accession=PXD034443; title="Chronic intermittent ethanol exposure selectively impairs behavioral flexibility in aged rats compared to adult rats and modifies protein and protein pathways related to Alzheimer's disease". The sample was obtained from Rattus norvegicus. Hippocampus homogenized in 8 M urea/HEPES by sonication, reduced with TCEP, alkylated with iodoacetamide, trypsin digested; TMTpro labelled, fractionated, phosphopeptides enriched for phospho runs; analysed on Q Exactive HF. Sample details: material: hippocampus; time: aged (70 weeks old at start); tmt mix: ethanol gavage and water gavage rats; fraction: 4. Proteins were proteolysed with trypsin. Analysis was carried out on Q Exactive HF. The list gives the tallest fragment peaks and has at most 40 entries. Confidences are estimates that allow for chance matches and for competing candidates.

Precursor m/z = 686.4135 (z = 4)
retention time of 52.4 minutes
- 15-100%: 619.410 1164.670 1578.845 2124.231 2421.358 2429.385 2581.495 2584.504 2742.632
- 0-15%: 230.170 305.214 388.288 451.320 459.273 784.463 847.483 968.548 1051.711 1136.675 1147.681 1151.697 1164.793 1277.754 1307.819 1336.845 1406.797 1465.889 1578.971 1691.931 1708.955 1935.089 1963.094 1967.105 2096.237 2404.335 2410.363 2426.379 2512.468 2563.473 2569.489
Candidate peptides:
1. (tmtpro)-PRPEPSPVIEGDLK(tmtpro)PAK(tmtpro) (99%)
Molecular formula: C106[13C]21H211N25[15N]6O34
Error: -0.5 ppm
Explained intensity: 59%
Bond coverage: 9 of 16
Protein: NADH dehydrogenase [ubiquinone] 1 alpha subcomplex subunit 8 (Ndufa8, F7EXQ7)
Residues: 197-213
Species: Rattus norvegicus
Peaks accounted for:
2742.63 prec
619.41 y3
2124.23 b14
1578.85 b12
1164.67 b8
1406.80 b10
1277.75 b9
784.46 b4
1136.68 a8
1164.79 y5
1691.93 b13
451.32 y1
1336.85 y7
1465.89 y8
1578.97 y9
305.21 intact tag
2096.24 a14
968.55 b6
1051.71 y4